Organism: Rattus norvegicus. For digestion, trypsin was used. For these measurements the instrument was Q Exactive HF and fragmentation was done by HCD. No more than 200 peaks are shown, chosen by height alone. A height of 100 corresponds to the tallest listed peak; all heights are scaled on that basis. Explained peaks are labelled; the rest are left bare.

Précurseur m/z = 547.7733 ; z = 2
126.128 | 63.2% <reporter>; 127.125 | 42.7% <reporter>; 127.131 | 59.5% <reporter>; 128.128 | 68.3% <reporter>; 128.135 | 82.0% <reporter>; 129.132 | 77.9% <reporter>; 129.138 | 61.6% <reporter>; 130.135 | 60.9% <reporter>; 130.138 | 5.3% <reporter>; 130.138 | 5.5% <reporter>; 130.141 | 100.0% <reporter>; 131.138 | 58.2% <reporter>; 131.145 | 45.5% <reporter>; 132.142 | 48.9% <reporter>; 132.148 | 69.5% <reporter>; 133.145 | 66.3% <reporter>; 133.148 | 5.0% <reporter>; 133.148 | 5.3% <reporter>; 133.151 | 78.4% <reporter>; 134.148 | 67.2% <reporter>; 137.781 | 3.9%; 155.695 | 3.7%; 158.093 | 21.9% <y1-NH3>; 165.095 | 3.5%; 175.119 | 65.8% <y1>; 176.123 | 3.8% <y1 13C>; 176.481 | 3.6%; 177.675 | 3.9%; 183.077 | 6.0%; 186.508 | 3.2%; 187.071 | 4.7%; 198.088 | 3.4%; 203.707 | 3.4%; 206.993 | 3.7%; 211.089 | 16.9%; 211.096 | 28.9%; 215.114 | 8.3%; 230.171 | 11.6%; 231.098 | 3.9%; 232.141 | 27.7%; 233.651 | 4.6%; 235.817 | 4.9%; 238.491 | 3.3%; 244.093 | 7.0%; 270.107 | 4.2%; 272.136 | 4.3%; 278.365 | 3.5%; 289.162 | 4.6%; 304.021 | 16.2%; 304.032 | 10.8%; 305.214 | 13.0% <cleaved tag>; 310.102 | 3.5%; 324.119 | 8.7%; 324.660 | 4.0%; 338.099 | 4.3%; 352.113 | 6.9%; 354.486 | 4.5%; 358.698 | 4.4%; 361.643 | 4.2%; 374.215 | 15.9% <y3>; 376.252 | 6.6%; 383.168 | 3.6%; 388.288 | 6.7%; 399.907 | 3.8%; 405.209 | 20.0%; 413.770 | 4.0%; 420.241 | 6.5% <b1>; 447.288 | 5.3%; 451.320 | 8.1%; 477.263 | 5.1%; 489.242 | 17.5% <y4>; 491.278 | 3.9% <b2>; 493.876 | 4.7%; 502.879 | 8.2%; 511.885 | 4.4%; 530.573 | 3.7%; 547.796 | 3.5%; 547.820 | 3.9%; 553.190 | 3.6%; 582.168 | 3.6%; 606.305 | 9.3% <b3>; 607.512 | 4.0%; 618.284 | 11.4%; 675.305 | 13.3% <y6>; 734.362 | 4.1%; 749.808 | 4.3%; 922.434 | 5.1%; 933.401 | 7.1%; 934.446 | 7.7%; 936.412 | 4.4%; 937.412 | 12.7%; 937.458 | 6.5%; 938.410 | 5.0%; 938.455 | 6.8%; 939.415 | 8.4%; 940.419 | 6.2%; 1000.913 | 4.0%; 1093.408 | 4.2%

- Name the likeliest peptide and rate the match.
  [TMTpro]-DADDQAR, probability 0.85 / anything else, probability 0.15